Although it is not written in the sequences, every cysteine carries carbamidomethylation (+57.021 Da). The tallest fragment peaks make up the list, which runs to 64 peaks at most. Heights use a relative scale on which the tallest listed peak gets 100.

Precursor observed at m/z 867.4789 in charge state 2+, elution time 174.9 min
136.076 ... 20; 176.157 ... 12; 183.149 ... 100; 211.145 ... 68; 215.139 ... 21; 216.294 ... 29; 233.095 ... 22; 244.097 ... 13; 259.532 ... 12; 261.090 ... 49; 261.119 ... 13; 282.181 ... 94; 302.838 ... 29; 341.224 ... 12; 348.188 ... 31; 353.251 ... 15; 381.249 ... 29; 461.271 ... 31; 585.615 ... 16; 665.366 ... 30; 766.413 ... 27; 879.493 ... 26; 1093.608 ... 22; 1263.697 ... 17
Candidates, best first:
1. MEPIAVTILTGFLGSGK, 90%
Modified residues: none | Elemental formula: C79H132N18O23S | Calculated mass: 1732.9433 Da | Error: -0.1 ppm | Explained intensity: 46% | Cleavages seen: 6 of 16 | Source protein: ATP-binding protein (PMI0144, B4EU82) | Residues: 1-17 | Order not shown by the fragments: M1-E2, P3-I8, G11-F12, G14-K17
Matched peaks: PIA internal at 282.181 | b2 at 261.090 | y5 at 461.271 | y4 at 348.188 | y7 at 665.366 | PIAV internal at 381.249 | y8 at 766.413 | y9 at 879.493 | a2 at 233.095

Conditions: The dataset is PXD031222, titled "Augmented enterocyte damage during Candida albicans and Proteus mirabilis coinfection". The study's record names Candida albicans and Proteus mirabilis HI4320. The sample: strain: HI4320; medium: KBM cell culture medium; treatment: none (unconditioned medium); time: 5 h. The digest was prepared with trypsin. These spectra were measured on Q Exactive HF.